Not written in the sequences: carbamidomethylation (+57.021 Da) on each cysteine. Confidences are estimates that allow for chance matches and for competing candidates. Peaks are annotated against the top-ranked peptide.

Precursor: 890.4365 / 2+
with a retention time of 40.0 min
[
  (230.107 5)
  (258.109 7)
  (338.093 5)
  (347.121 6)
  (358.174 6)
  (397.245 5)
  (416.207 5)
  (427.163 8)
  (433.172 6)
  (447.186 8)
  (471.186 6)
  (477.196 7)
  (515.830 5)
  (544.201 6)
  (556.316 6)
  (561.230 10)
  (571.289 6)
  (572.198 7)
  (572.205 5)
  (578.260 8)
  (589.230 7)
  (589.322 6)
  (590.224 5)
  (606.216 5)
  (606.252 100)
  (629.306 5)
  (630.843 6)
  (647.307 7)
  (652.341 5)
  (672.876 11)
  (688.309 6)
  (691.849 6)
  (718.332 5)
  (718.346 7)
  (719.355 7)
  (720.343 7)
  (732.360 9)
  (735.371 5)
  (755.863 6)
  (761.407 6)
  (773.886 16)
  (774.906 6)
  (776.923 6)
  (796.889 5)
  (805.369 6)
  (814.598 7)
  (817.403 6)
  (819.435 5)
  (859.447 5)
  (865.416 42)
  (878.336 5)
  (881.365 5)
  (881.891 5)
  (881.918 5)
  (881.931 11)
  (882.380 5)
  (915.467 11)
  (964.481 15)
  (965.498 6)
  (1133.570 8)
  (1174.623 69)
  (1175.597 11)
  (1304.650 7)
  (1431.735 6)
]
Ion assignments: y6 = 647.31; y7 = 718.35; y8 = 865.42; y9 = 964.48; y11 = 1174.62; y12 2+ = 652.34; y13 = 1431.74; b5 = 606.25; b8 = 915.47; b10 = 1133.57; y3-NH3 = 358.17; y6-H2O = 629.31; b5-NH3 = 589.23; a5 = 578.26; prec-NH3 2+ = 881.92; int QE = 258.11
Match: YANQEPIVFANASAER - 0.90
Modified residues: none
Elemental formula: C78H118N22O26
Calculated monoisotopic mass: 1778.8588 Da
Precursor mass error: -0.2 ppm
Explained intensity: 49%
Cleavages seen: 7 of 15
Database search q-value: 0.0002
Organism: Candidatus Lokiarchaeum
Precursor neutral mass: 1778.858 Da

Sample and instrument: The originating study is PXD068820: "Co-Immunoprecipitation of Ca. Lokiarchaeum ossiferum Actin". Sample source (organism): Candidatus Lokiarchaeum ossiferum. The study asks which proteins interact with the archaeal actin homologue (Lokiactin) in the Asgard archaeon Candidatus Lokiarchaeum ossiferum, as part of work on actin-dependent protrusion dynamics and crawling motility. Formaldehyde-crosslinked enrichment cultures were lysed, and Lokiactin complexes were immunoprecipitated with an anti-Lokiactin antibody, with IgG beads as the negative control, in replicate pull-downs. Sample details: material: formaldehyde-crosslinked cell lysate; treatment: IgG beads (control); extract: immunoprecipitation, on-bead digest. The protease used was trypsin. These spectra were measured on timsTOF HT.